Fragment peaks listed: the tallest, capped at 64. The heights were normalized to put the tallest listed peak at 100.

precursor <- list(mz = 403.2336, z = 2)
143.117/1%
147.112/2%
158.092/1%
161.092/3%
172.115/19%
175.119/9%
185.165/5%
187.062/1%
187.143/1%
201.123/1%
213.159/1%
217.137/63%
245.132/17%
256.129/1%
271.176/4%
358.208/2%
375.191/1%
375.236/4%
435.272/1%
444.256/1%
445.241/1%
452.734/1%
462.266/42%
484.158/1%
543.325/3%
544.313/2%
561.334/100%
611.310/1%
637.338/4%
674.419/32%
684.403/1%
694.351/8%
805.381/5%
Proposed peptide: MLVSSLR - confident, 99%
Modifications: none
Calculated mass: 804.4528 Da
Precursor mass error: -0.1 ppm
Matched intensity: 85%
Bond coverage: 5 of 6
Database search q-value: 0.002
Organism: Homo sapiens
Neutral mass: 804.453 Da
Fragment assignments: 158.092 y1-NH3; 175.119 y1; 185.165 LV-CO internal; 201.123 SL internal; 213.159 LV internal; 217.137 a2; 245.132 b2; 271.176 y2-NH3; 358.208 y3-NH3; 375.236 y3; 444.256 y4-H2O; 445.241 y4-NH3; 462.266 y4; 543.325 y5-H2O; 544.313 y5-NH3; 561.334 y5; 674.419 y6

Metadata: The sample material stems from Homo sapiens. Sample conditions: strain: HCT116; material: cells; treatment: doxorubicin and biotin; dose: doxorubicin 1 µM; biotin 50 µM; time: 24 h; medium: McCoy's 5A with dialyzed FBS; extract: streptavidin enrichment of biotinylated proteins. Proteolysis: trypsin. The spectra were recorded on Q Exactive. Peaks come from MaxQuant's processed lists, in which most multiply charged fragments are given as 1+.